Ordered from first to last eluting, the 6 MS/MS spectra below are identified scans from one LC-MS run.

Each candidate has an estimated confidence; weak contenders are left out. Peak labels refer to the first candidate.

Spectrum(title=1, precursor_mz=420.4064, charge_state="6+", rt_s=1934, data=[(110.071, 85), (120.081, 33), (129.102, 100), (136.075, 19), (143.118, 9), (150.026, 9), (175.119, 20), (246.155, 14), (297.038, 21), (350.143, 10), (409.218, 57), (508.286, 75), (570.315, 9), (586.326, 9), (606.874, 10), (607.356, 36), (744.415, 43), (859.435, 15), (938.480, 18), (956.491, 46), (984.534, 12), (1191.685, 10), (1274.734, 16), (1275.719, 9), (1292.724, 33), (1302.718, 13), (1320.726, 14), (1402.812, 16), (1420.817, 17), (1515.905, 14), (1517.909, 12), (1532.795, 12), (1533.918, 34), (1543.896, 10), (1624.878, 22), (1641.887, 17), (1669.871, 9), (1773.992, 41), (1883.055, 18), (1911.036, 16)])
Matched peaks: {"y1": 175.119, "y2": 246.155, "y3": 409.218, "y4": 508.286, "y5": 607.356, "y6": 744.415, "y7": 859.435, "y8": 956.491, "b15": 1773.992, "b16": 1911.036, "y8-H2O": 938.480, "b13-H2O": 1543.896, "a16": 1883.055, "internal-PDH": 350.143, "immonium H": 110.071, "immonium F": 120.081, "immonium Y": 136.075}
Candidate: LKTSRDKLRKSFTPDHVVYAR
Posterior probability: 0.90
Mods: none
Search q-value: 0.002
Source protein: Caveolae-associated protein 1 (Cavin1, O54724)
Precursor neutral mass: 2516.395 Da

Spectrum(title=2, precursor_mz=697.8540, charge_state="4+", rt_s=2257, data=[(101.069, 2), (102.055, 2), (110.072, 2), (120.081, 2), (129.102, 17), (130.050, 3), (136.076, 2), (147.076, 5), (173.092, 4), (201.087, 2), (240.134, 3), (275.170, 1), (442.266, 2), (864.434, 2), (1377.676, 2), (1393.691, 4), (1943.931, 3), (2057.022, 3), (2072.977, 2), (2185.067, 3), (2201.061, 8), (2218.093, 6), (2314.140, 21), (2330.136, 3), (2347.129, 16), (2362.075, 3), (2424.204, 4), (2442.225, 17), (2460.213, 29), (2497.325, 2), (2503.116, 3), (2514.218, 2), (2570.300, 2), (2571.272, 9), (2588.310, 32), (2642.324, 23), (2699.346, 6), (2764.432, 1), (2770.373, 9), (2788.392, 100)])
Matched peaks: {"y1": 147.076, "y2": 275.170, "y19": 2218.093, "y20": 2347.129, "y21": 2460.213, "y22": 2588.310, "b2": 201.087, "b4": 442.266, "b22": 2514.218, "b23": 2642.324, "y1-NH3": 130.050, "y19-NH3": 2201.061, "y21-H2O": 2442.225, "y22-H2O": 2570.300, "y22-NH3": 2571.272, "y23-H2O": 2699.346, "a2": 173.092, "prec": 2788.392, "immonium Q": 101.069, "immonium E": 102.055}
Candidate: AEKLEALSVREAREEAEEKSEEKQ
Posterior probability: 0.90
Mods: none
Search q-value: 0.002
Source protein: Ran-specific GTPase-activating protein (Ranbp1, P34022)
Precursor neutral mass: 2787.387 Da

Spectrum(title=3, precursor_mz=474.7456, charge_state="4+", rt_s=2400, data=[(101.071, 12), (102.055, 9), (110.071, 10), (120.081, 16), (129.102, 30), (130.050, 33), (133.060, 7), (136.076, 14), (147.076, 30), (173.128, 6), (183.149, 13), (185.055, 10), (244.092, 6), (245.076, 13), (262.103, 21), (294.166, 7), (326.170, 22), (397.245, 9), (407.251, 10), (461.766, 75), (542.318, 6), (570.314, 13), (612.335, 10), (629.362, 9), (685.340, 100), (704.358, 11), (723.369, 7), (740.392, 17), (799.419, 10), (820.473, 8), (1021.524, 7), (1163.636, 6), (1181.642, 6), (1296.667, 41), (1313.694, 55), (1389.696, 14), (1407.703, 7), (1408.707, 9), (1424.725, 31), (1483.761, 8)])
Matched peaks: {"y1": 147.076, "y2": 262.103, "b2": 294.166, "b3": 407.251, "b4": 570.314, "b5": 685.340, "b10": 1181.642, "b11": 1296.667, "b12": 1424.725, "y1-NH3": 130.050, "y2-H2O": 244.092, "y2-NH3": 245.076, "b10-H2O": 1163.636, "b12-NH3": 1407.703, "b12-NH3++": 704.358, "a4": 542.318, "internal-PLD": 326.170, "internal-PKLGTD": 612.335, "immonium Q": 101.071, "immonium H": 110.071, "immonium Y": 136.076, "b12-NH3 isotope": 1408.707}
Candidate: RHLYDPKLGTDQPLDQ
Posterior probability: 0.99
Mods: none
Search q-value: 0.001
Source protein: Calponin-1 (Cnn1, Q08091)
Precursor neutral mass: 1894.953 Da

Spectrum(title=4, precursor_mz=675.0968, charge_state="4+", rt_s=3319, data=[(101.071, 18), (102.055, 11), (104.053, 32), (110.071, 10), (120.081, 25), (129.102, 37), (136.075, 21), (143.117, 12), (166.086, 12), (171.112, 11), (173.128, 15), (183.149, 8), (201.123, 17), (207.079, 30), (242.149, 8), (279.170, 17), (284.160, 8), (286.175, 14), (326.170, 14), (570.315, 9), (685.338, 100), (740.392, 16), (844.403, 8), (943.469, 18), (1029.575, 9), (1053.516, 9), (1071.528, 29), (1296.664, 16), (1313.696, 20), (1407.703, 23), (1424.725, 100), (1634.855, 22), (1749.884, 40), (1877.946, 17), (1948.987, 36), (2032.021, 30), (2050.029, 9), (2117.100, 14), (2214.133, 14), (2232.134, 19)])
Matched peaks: {"y2": 207.079, "b4": 570.315, "b5": 685.338, "b11": 1296.664, "b12": 1424.725, "b14": 1634.855, "b15": 1749.884, "b16": 1877.946, "b17": 1948.987, "b18": 2050.029, "b12-NH3": 1407.703, "b18-H2O": 2032.021, "b20-H2O": 2232.134, "internal-LG-CO": 143.117, "internal-LG": 171.112, "internal-IS-CO": 173.128, "internal-IS": 201.123, "internal-LQ": 242.149, "internal-ATI": 286.175, "internal-PLD": 326.170, "immonium Q": 101.071, "immonium M": 104.053, "immonium H": 110.071, "immonium Y": 136.075}
Candidate: RHLYDPKLGTDQPLDQATISLQMG
Posterior probability: 0.90
Mods: none
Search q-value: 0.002
Source protein: Calponin-1 (Cnn1, Q08091)
Precursor neutral mass: 2696.358 Da

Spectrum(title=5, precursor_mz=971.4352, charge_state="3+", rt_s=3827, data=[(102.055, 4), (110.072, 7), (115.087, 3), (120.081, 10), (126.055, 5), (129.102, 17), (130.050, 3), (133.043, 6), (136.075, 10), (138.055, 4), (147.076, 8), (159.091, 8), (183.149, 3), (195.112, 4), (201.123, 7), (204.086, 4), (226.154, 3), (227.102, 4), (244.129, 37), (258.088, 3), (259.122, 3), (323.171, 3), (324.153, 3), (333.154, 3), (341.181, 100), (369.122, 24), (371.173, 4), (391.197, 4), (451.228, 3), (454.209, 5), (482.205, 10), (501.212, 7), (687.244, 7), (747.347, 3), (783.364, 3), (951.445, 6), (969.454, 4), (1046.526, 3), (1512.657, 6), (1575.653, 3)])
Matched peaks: {"y1": 147.076, "y2": 244.129, "y3": 341.181, "y4": 501.212, "b2": 227.102, "b7": 783.364, "b8": 969.454, "y1-NH3": 130.050, "y3-H2O": 323.171, "y3-NH3": 324.153, "b3-H2O": 369.122, "b4-H2O": 482.205, "b8-H2O": 951.445, "a1": 102.055, "internal-PP": 195.112, "internal-PC(cam)": 258.088, "internal-PC(cam)L": 371.173, "immonium C(cam)": 133.043, "immonium Y": 136.075, "immonium W": 159.091}
Candidate: EPC(cam)LPSVWPGPC(cam)RPVVC(cam)YEQC(cam)PPQ
Posterior probability: 0.90
Mods: carbamidomethylation on C3, carbamidomethylation on C12, carbamidomethylation on C17 and carbamidomethylation on C21
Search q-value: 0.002
Source protein: Small proline-rich protein 2A1 (Sprr2a1, Q9CQK8)
Precursor neutral mass: 2911.284 Da

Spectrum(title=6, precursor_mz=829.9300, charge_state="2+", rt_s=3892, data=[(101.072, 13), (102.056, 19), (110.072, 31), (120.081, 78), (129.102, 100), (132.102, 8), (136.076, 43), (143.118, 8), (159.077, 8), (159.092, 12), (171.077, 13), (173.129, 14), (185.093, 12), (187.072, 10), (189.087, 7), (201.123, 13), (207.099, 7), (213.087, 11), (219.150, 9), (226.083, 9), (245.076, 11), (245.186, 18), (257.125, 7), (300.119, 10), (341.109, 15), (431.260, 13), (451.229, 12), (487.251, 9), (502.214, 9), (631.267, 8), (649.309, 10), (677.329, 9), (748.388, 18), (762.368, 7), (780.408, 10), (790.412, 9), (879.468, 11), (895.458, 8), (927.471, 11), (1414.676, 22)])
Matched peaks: {"y1": 132.102, "y2": 245.186, "y6": 780.408, "b2": 189.087, "b12": 1414.676, "b2-H2O": 171.077, "b3-H2O": 300.119, "b5-H2O": 502.214, "b7-H2O": 762.368, "immonium E": 102.056, "immonium F": 120.081, "immonium Y": 136.076}
Candidate: STETTFLVDKYEIL
Posterior probability: 0.90
Mods: none
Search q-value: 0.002
Source protein: Coatomer subunit delta (Arcn1, Q5XJY5)
Precursor neutral mass: 1657.845 Da

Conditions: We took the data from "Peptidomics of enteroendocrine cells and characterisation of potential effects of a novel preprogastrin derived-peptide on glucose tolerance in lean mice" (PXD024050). The biological material was derived from Mus musculus. Prep note: protease digestion skipped. The mass spectrometer used for acquisition was Q Exactive.